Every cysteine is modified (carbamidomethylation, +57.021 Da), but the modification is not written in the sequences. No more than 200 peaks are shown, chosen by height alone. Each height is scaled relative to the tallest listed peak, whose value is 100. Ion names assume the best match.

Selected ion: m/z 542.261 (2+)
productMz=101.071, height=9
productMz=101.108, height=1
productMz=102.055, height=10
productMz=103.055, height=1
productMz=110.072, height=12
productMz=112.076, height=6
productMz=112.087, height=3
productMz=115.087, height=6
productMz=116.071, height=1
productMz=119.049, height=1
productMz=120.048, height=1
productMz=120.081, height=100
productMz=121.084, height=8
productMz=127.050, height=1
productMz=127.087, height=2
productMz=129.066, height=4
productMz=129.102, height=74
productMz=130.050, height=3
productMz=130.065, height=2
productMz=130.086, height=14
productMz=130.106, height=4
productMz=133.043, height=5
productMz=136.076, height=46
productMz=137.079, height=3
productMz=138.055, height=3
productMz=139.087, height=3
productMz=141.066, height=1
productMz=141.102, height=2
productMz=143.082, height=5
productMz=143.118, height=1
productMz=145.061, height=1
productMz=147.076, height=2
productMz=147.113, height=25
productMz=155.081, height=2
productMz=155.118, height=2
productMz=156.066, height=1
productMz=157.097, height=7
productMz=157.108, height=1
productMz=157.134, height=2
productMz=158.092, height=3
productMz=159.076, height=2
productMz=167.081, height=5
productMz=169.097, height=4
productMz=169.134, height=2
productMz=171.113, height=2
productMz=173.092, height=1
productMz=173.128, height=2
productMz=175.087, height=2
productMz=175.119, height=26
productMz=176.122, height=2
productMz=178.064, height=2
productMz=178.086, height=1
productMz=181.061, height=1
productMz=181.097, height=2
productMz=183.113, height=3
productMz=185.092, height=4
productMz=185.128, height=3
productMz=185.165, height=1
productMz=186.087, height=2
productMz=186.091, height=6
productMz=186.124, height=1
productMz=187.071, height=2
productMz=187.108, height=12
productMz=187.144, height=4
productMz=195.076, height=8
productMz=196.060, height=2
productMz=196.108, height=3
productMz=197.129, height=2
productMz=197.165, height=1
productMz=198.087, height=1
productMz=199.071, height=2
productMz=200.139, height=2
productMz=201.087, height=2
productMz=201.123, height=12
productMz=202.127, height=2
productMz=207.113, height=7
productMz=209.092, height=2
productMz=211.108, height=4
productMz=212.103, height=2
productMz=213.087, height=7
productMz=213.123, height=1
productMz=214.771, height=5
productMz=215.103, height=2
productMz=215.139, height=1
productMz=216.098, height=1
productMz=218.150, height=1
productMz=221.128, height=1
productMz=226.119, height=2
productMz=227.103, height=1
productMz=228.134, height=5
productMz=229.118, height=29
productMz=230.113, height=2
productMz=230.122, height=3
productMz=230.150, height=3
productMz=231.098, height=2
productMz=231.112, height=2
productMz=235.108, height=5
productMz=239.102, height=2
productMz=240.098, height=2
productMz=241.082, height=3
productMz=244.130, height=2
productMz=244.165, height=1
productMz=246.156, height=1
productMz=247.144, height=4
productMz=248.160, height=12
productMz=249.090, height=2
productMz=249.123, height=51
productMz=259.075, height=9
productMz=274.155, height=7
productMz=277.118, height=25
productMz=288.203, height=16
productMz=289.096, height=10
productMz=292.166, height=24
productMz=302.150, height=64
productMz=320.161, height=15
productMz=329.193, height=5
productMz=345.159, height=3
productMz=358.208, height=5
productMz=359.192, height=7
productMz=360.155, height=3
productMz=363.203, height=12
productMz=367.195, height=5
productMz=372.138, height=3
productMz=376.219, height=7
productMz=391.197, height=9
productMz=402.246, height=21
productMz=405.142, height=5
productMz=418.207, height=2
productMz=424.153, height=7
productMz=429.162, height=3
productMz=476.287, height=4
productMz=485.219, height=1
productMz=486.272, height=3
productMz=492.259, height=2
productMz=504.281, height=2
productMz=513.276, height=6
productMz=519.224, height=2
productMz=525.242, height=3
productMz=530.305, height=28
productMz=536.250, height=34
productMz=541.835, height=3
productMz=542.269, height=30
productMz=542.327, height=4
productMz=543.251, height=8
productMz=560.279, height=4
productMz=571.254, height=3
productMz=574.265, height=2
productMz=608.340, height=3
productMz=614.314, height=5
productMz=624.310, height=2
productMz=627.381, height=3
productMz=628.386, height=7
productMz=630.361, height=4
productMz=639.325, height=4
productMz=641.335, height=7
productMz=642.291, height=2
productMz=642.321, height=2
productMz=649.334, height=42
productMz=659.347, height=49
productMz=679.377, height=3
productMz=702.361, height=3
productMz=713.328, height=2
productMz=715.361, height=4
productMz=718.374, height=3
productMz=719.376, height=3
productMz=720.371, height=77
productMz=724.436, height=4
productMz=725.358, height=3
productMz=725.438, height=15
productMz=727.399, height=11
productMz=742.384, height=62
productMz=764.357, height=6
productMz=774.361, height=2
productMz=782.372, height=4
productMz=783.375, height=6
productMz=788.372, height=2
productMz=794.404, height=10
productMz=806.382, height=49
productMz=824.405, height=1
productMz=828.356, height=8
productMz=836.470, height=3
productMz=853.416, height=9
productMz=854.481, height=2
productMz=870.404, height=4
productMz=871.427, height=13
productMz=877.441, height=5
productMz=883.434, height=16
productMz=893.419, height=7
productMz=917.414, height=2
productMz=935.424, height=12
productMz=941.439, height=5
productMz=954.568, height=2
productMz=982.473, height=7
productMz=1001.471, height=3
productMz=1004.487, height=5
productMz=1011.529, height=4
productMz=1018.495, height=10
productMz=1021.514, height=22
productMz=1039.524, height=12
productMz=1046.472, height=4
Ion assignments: 147.113 [y1], 367.195 [y3], 608.340 [y5], 679.377 [y6], 794.404 [y7], 941.439 [y8], 143.082 [b2], 405.142 [b4], 129.102 [y1-18], 130.086 [y1-17], 292.166 [y2-18], 877.441 [y8-64], 226.119 [b3-64], 571.254 [b6-18], 115.087 [a2], 101.071 [Imm-Q], 101.108 [Imm-K], 136.076 [Imm-Y], 137.079 [Imm-Y isotope]
ID: AAM(+15.99)DALQGYK
Chance of being right: 0.80
Lower-ranked matches: EGTFICQTK (confidence 0.05)

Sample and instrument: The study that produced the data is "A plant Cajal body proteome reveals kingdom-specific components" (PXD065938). The sample was sourced from Nicotiana benthamiana. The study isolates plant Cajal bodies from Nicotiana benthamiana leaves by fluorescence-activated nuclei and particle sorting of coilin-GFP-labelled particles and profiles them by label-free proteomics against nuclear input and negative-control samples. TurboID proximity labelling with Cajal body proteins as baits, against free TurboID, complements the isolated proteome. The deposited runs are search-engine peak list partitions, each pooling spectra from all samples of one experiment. Recorded for this sample: material: leaf; extract: streptavidin-enriched biotinylated proteins; treatment: biotin labelling; method: Q Exactive HF, top7; pooled peak list. Enzymatic digestion was performed using trypsin. Fragments with a clear isotope pattern were recalculated as singly charged ions.